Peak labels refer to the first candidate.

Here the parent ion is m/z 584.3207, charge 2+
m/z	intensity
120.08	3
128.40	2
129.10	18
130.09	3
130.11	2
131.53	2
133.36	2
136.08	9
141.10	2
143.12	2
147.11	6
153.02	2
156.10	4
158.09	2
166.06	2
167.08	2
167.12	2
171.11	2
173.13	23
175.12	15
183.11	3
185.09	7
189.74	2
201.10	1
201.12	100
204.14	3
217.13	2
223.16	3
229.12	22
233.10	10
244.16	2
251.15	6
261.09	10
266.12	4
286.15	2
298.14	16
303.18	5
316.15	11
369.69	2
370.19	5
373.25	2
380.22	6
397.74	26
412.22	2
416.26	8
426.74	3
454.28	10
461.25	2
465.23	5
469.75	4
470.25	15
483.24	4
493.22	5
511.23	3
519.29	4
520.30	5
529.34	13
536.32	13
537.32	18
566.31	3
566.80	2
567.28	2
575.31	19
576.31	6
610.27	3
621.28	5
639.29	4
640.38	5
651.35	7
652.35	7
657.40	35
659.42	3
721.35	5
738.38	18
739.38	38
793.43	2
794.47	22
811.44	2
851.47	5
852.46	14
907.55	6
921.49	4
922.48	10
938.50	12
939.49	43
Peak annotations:
- y1 +R, 175.12
- y2 +Q, 303.18
- y3 +I, 416.26
- y4 +I, 529.34
- y5 +Q, 657.40
- y6 +H, 794.47
- y6^2, 397.74
- y7 +L, 907.55
- y7^2, 454.28
- b2 +EM, 261.09
- b4 +LH, 511.23
- b5 +Q, 639.29
- y1-NH3, 158.09
- y2-NH3, 286.15
- y5-NH3, 640.38
- b4-H2O, 493.22
- b5-H2O, 621.28
- a2, 233.10
- a4, 483.24
- precursor-H2O^2, 575.31
Sequence: EMLHQIIQR
Confidence: firm
Not ruled out: none found
Modified residues: none; Elemental formula: C50H86N16O14S; From protein: Tumor necrosis factor alpha-induced protein 8 (TNFAIP8, O95379); Observed mass: 1166.627 Da; Residues whose order the peaks leave open: E1-M2

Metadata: Organism(s): Homo sapiens. Recorded for this sample: strain: A431; treatment: BH3-mimetic cocktail (ABT-737 plus S63845); dose: 2.5 µM ABT-737, 0.5 µM S63845. The protein sample was treated with trypsin for digestion. MS instrument: Orbitrap Eclipse | fragmentation: HCD.